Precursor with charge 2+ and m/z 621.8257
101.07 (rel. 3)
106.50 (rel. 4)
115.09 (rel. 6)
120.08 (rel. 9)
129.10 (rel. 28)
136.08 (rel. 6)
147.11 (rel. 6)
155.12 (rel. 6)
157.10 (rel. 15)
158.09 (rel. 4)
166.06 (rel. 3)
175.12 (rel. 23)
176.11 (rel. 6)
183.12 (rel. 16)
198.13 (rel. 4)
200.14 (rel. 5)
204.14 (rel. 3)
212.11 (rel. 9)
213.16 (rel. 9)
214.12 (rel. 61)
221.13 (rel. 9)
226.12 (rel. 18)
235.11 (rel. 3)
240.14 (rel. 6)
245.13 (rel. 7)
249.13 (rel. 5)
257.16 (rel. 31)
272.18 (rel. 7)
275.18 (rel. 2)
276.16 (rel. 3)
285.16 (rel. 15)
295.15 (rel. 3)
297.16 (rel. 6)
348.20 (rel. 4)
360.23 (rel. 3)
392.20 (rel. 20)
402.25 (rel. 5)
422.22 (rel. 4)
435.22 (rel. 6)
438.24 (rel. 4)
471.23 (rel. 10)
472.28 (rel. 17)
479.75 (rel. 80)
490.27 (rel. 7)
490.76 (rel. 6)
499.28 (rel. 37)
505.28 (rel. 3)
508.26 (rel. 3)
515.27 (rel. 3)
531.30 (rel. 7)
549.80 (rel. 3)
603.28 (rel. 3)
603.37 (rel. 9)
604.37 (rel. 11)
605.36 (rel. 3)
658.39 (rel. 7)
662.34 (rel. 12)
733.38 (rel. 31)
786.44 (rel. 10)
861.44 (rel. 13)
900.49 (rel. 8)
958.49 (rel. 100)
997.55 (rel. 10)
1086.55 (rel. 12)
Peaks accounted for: 958.49 [y8], 479.75 [y8^2], 214.12 [b3], 733.38 [y6], 257.16 [y2-NH3], 129.10 [a2], 175.12 [y1], 226.12 [internal PQ], 285.16 [b4], 157.10 [b2], 861.44 [y7], 1086.55 [y10], 662.34 [y5], 471.23 [y8-NH3^2], 531.30 [y4], 297.16 [internal APQ], 402.25 [y3], 198.13 [internal PQ-CO], 158.09 [y1-NH3], 422.22 [y7-H2O^2], 515.27 [y9^2], 101.07 [imm Q]
Putative peptide: GVGAPQAMEQVR
Match probability: 99%
Could also be: none found
Modified residues: none
Calculated mass: 1241.6187 Da
Mass error: +14.6 ppm
Share of listed intensity explained: 61%
Bond coverage: 9 of 11
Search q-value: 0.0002
Measured neutral mass: 1241.637 Da

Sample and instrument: Recorded for this sample: material: bacterial cells; medium: meat simulation medium; time: exponential growth phase. The proteins had been digested by trypsin. The instrument in this experiment was Q Exactive HF-X; ions were fragmented by HCD.